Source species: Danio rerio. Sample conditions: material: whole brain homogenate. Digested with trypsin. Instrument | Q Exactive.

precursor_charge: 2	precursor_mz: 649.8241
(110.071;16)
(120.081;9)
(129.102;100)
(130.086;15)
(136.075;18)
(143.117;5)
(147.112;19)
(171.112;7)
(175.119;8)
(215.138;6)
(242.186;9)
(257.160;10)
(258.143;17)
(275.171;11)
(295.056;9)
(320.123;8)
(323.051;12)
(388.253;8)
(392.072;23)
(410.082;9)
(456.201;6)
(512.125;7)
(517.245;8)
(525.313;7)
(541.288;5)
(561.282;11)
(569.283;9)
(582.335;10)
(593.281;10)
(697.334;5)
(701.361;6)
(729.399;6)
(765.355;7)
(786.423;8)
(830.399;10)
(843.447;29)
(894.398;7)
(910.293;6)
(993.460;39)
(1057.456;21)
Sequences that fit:
  IKYENELSM[+15.9949]R	0.90
Modifications: oxidation on M9
Molecular formula: C55H91N15O19S
Explained intensity: 27%
Bonds covered: 5 of 9
From protein: Si:dkeyp-113d7.4 protein (krt1-19e, Q1JQ08)
Location: 218-227
Order not shown by the fragments: N5-M9
Explained peaks: 175.119: y(1), 765.355: y(6), 894.398: y(7), 1057.456: y(8), 593.281: y(9)++, 242.186: b(2), 701.361: y(6)-CH4SO, 830.399: y(7)-CH4SO, 993.460: y(8)-CH4SO, 561.282: y(9)-CH4SO++, 136.075: Imm-Y